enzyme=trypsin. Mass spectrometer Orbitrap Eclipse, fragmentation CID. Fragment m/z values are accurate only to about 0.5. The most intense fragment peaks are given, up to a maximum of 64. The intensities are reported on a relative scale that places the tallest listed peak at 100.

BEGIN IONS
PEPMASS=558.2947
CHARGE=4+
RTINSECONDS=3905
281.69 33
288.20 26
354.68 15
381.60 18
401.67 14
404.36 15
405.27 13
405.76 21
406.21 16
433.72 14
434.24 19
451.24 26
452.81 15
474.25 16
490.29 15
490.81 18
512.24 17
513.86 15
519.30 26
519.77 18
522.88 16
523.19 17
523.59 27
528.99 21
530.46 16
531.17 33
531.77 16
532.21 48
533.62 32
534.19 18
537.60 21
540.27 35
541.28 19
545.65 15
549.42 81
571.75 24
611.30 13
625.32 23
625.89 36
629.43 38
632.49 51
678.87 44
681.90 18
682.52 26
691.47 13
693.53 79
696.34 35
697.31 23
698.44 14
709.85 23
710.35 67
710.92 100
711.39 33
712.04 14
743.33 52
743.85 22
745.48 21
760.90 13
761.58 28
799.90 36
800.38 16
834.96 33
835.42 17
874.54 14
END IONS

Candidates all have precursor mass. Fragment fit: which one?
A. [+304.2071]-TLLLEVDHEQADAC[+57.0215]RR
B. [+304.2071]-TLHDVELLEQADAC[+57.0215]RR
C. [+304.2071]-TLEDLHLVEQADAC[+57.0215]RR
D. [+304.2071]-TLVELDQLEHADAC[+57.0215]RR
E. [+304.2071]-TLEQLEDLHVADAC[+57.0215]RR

It is A, [+304.2071]-TLLLEVDHEQADAC[+57.0215]RR. In terms of matched b and y ions, the counts are 16 for A, 6 for B, 7 for C, 6 for D and 8 for E.

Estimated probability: 99%
Peak labels:
- y4²⁺, 281.69
- b1, 406.21
- y3-NH3, 474.25
- b2, 519.30
- y13³⁺, 533.62
- y9²⁺, 571.75
- y10²⁺, 629.43
- b3, 632.49
- y11²⁺, 678.87
- y12²⁺, 743.33
- b4, 745.48
- y13²⁺, 799.90
- b12²⁺, 834.96
- b5, 874.54